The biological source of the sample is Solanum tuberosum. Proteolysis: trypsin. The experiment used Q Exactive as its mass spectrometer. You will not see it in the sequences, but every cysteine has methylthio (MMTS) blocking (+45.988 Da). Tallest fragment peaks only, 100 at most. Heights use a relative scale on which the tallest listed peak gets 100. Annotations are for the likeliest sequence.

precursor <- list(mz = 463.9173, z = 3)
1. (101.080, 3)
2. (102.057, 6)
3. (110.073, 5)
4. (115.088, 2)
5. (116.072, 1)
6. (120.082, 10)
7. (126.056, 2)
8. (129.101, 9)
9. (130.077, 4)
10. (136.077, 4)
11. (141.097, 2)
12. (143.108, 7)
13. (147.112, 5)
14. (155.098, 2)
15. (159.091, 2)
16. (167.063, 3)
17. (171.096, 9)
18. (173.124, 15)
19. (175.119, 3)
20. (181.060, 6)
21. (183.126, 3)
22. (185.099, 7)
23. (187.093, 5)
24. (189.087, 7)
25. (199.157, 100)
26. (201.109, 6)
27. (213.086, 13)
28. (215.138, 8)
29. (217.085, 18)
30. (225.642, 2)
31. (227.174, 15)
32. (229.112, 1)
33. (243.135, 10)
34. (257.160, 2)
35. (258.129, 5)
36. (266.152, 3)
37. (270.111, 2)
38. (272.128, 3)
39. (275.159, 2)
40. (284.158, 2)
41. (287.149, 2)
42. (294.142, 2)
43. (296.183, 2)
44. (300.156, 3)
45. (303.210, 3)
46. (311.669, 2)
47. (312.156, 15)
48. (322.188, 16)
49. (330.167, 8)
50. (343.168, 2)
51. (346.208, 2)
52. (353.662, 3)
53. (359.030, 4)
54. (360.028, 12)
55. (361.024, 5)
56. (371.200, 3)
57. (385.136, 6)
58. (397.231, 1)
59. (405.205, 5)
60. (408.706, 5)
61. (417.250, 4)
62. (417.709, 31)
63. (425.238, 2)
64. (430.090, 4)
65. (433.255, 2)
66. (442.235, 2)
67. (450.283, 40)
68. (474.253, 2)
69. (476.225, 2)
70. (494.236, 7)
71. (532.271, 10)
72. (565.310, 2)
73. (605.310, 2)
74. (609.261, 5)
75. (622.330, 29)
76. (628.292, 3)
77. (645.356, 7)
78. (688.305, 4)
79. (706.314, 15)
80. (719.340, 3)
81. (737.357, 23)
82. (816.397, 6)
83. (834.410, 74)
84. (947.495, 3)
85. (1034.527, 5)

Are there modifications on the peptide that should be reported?
No, none to report.

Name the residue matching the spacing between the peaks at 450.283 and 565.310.
Here the gap is 115.027, a match for aspartate (D) with its residue mass of 115.027.

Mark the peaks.
147.11 (y1 +K), 303.21 (y2 +R), 450.28 (y3 +F), 225.64 (y3 2+), 565.31 (y4 +D), 622.33 (y5 +G), 311.67 (y5 2+), 737.36 (y6 +D), 834.41 (y7 +P), 417.71 (y7 2+), 947.50 (y8 +L), 474.25 (y8 2+), 1034.53 (y9 +S), 227.17 (b2 +LI), 129.10 (y1-H2O), 433.26 (y3-NH3), 605.31 (y5-NH3), 719.34 (y6-H2O), 816.40 (y7-H2O), 408.71 (y7-H2O 2+), 425.24 (b4-H2O), 312.16 (internal-IES-H2O), 330.17 (internal-IES), 385.14 (internal-PDGD), 476.23 (internal-GDFR), 688.31 (internal-PDGDFR), 120.08 (imm. F)

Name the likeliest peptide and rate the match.
LIESLPDGDFRK
Confidence in the match: almost certain

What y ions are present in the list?
y1, y2, y3, y4, y5, y6, y7, y8 and y9.